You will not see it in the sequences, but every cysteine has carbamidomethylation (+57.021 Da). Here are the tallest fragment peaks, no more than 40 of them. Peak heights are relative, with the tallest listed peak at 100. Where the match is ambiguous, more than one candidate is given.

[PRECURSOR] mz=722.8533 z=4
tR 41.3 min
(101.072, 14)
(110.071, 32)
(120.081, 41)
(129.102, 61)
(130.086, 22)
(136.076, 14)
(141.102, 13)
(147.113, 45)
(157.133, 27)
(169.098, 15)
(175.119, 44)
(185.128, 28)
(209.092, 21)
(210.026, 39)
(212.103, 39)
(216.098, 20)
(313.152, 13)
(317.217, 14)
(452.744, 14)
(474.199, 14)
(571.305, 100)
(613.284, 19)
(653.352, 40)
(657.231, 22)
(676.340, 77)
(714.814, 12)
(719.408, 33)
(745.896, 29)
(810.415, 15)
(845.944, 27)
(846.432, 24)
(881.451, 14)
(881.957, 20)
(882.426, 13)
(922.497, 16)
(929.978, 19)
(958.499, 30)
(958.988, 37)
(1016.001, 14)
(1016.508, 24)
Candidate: LAEDAPNFDGPAAEGQPGQKQSTTFRR
Posterior probability: 90%
Lower-ranked matches: none close
Share of listed intensity explained: 36%
Neutral mass: 2887.384 Da
Residues the ladder does not order: L1-A2, E3-F8, G15-Q16, P17-R26
Matched peaks: 175.119 [y1], 653.352 [y11++], 745.896 [y13++], 810.415 [y14++], 845.944 [y15++], 881.451 [y16++], 929.978 [y17++], 958.499 [y18++], 1016.001 [y19++], 185.128 [b2], 157.133 [a2], 474.199 [PNFD internal], 101.072 [immonium Q], 120.081 [immonium F], 881.957 [y16++ isotope], 1016.508 [y19++ isotope]

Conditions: This sample is of Homo sapiens origin. Experimental condition: material: colon tissue; method: LC-MS/MS, Q Exactive HF. The proteins underwent trypsin digestion. Fragmentation = HCD.